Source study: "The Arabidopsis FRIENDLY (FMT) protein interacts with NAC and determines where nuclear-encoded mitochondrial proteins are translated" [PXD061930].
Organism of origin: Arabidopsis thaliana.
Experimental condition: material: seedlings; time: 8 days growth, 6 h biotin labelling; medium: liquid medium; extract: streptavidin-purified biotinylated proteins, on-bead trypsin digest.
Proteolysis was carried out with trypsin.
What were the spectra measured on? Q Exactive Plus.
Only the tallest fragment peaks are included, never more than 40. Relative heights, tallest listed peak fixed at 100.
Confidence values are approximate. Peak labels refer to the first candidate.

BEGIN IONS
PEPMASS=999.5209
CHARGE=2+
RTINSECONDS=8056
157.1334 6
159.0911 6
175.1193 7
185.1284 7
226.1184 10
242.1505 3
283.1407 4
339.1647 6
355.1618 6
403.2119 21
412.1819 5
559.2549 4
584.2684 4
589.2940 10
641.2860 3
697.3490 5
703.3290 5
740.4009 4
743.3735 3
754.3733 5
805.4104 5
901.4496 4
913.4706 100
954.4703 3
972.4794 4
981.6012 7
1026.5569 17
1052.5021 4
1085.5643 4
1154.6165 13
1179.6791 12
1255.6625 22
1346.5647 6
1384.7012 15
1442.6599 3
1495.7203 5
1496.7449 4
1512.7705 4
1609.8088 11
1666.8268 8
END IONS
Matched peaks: [(913.4706, "y7"), (1255.6625, "y10"), (403.2119, "y3"), (1026.5569, "y8"), (1384.7012, "y11"), (1154.6165, "y9"), (1609.8088, "y13"), (226.1184, "int. PQ"), (589.2940, "y4"), (1666.8268, "y14"), (175.1193, "y1"), (185.1284, "b2"), (355.1618, "int. PQE"), (157.1334, "a2"), (159.0911, "Imm-W"), (412.1819, "int. GPQE"), (703.3290, "y5"), (805.4104, "y13++"), (697.3490, "int. PQETQI"), (283.1407, "int. GPQ"), (1085.5643, "b10"), (584.2684, "int. PQETQ"), (972.4794, "b9"), (1512.7705, "y12"), (743.3735, "b7"), (954.4703, "b9-H2O"), (242.1505, "int. QI")]
Assignment: ALFGPQETQIPLNWPMR [very strong, 99%]
PTMs: none
Chemical formula: C92H140N24O24S
Explained intensity: 82%
Bond coverage: 13 of 16
Residues whose order the peaks leave open: A1-L2, P11-L12, P15-M16